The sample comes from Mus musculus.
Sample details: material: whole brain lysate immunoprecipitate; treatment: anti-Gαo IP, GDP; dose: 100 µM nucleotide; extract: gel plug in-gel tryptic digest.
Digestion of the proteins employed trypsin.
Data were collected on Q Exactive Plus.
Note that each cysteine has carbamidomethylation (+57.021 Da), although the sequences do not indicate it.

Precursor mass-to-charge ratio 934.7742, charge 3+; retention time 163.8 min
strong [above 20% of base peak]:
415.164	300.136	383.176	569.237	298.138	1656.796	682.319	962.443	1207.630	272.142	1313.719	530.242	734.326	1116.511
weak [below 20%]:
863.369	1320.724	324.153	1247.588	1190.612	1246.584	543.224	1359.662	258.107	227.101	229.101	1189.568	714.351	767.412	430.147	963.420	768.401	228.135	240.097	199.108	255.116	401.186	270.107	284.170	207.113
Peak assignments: [(199.11, "int. EP-CO"), (227.10, "int. EP"), (228.14, "int. NL"), (270.11, "int. DPG"), (272.14, "a2"), (284.17, "y2"), (298.14, "int. PEA"), (300.14, "b2"), (415.16, "b3"), (569.24, "b5"), (682.32, "b6"), (734.33, "y6"), (863.37, "y7"), (962.44, "y8"), (1189.57, "y10"), (1246.58, "y11"), (1247.59, "y11+i"), (1359.66, "y12"), (1656.80, "y15")]
Interpretation: [Delta:H(2)C(2)]-ICDPGLTSFEPEALGNLVEGMDFHK (fairly high)
PTMs: an acetaldehyde adduct on the N-terminus | Cleavages seen: 12 of 24 | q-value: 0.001 | Neutral mass: 2801.301 Da | Residues whose order the peaks leave open: I1-C2, P4-G5, T7-E10, P11-A13, N16-L17, G20-F23, H24-K25